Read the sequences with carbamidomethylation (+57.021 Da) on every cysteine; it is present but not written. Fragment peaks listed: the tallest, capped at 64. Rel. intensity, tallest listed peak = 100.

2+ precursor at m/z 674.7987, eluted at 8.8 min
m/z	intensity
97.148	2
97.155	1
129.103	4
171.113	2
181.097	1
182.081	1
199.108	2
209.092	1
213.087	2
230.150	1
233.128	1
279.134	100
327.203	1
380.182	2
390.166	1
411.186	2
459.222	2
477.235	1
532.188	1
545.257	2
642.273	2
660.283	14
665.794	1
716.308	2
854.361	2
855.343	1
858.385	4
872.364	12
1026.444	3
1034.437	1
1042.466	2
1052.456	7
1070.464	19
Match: KTEGEDPDPTPY
Estimated confidence: 99%
Competing matches: none close
Error: -0.1 ppm
Intensity explained: 89%
Protein: Myosin heavy chain isoform L (Mhc, A0A1B1NJ80)
Neutral mass: 1347.583 Da
Residues the ladder does not order: K1-T2, E3-E5, P7-D8
Fragment ions: internal PT-CO at 171.113, internal PT-H2O at 181.097, y1 at 182.081, internal PT at 199.108, internal DP at 213.087, b2 at 230.150, y2 at 279.134, y3 at 380.182, internal PDPT at 411.186, y4-H2O at 459.222, y4 at 477.235, b5 at 545.257, b6-H2O at 642.273, b6 at 660.283, parent-H2O^2+ at 665.794, b8-H2O at 854.361, b8-NH3 at 855.343, b8 at 872.364, a10 at 1042.466, b10-H2O at 1052.456, b10 at 1070.464

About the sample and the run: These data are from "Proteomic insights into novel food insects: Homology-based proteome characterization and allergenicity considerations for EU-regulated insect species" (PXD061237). Conditions of this sample: material: dried whole insect powder. The digestion used trypsin. Data acquired on Q Exactive HF.